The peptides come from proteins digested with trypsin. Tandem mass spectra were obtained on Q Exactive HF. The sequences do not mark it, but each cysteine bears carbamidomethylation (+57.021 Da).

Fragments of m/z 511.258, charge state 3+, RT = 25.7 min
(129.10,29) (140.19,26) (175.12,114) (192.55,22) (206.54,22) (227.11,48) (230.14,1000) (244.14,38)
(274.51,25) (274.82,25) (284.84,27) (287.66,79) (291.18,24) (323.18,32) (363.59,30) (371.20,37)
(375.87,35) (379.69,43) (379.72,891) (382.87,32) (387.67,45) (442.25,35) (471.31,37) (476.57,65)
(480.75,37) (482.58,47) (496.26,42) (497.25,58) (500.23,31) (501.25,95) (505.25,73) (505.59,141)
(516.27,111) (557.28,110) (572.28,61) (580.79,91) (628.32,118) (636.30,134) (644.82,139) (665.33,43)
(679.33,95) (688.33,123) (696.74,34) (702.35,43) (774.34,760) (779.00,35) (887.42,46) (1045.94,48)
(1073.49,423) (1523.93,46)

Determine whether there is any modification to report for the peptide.
None to report.

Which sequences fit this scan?
SRQEASDLADQRR (99%)

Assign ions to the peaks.
y3^2+ 230.14, y6^2+ 379.72, b7 774.34, b10 1073.49, prec-17^3+ 505.59, y11^2+ 644.82, y11-17^2+ 636.30, y5-17 628.32, y1 175.12, y9^2+ 516.27, y4-17 557.28, b4 501.25, b12^2+ 679.33, y10^2+ 580.79, y4^2+ 287.66, prec-18^3+ 505.25, b5 572.28, b2-17 227.11, b8 887.42, b7^2+ 387.67, b2 244.14, y8^2+ 480.75, y6-17^2+ 371.20, y3-17 442.25, y5^2+ 323.18

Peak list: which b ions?
b2, b4, b5, b7, b8, b10 and b12.